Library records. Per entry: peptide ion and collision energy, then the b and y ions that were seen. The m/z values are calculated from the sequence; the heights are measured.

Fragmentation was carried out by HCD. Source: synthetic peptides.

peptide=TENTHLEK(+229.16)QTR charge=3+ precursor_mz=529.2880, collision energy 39
175.119 170 = y1
231.098 360 = b2
276.167 50 = y2
345.140 60 = b3
381.245 270 = y4^2
445.766 440 = y5^2
502.309 999 = y6^2
570.838 819 = y7^2
591.819 40 = b8^2
621.362 500 = y8^2
655.849 30 = b9^2
678.383 819 = y9^2
742.905 120 = y10^2
761.483 30 = y4
890.526 50 = y5
1003.610 40 = y6

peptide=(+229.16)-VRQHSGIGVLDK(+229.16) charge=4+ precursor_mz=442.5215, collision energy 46
243.174 30 = b2^2
250.824 10 = b4^3
279.835 20 = b5^3
298.842 30 = b6^3
307.203 30 = b3^2
329.239 50 = b1
375.732 110 = b4^2
376.276 869 = y1
419.248 180 = b5^2
447.759 949 = b6^2
485.340 60 = b2
491.303 999 = y2
504.301 260 = b7^2
532.812 500 = b8^2
604.387 160 = y3
613.398 30 = b3
750.457 20 = b4
894.511 40 = b6
1064.616 20 = b8

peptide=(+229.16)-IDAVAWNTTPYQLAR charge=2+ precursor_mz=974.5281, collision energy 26
175.119 210 = y1
246.156 60 = y2
343.254 430 = b1
359.240 60 = y3
458.281 999 = b2
487.299 50 = y4
529.318 380 = b3
628.387 769 = b4
699.424 609 = b5
747.415 390 = y6
848.462 160 = y7
885.503 320 = b6
949.510 200 = y8
999.546 170 = b7
1063.553 370 = y9
1100.594 130 = b8
1201.641 290 = b9
1249.632 400 = y10
1320.670 589 = y11
1419.738 180 = y12
1461.758 30 = b11
1490.775 490 = y13
1589.816 40 = b12
1605.802 250 = y14

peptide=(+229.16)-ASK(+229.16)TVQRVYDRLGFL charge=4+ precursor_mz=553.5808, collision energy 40
132.102 420 = y1
279.170 180 = y2
301.207 150 = b1
373.252 400 = b3^2
388.239 50 = b2
410.596 330 = b7^3
423.776 759 = b4^2
443.619 100 = b8^3
473.310 859 = b5^2
536.315 999 = b10^3
537.340 410 = b6^2
588.349 130 = b11^3
605.377 589 = y5
608.695 100 = y13^3
637.705 140 = y14^3
720.404 230 = y6
733.909 70 = y12^2
803.969 80 = b10^2
883.467 460 = y7
982.536 260 = y8

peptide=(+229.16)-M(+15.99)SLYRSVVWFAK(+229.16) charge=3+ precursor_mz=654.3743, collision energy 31
297.694 30 = y3^2
376.276 410 = y1
377.206 130 = b1
390.734 90 = y4^2
447.313 819 = y2
448.747 260 = b5^2
464.238 40 = b2
492.263 160 = b6^2
541.797 180 = b7^2
577.322 160 = b3
591.331 350 = b8^2
594.381 999 = y3
611.369 80 = y8^2
684.371 330 = b9^2
692.901 90 = y9^2
740.385 70 = b4
749.443 639 = y10^2
757.905 150 = b10^2
780.461 879 = y4
792.959 729 = y11^2
879.529 300 = y5
978.597 130 = y6
1065.629 330 = y7
1181.655 90 = b8
1367.734 50 = b9

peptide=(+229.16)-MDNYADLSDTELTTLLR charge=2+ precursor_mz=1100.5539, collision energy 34
175.119 370 = y1
361.211 270 = b1
476.238 999 = b2
590.281 260 = b3
603.382 150 = y5
716.466 300 = y6
753.344 250 = b4
824.381 220 = b5
845.509 100 = y7
939.408 869 = b6
946.557 639 = y8
1052.492 250 = b7
1148.616 220 = y10
1254.551 340 = b9
1261.700 689 = y11
1376.727 150 = y12
1447.764 190 = y13
1484.641 170 = b11
1724.870 170 = y15
1839.897 110 = y16

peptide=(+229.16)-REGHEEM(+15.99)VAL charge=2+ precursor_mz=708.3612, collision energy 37
132.102 40 = y1
203.139 90 = y2
386.271 60 = b1
419.722 260 = b5^2
484.243 999 = b6^2
515.314 30 = b2
557.761 699 = b7^2
572.335 20 = b3
607.295 180 = b8^2
642.814 120 = b9^2
838.437 50 = b5
967.479 90 = b6
1114.515 20 = b7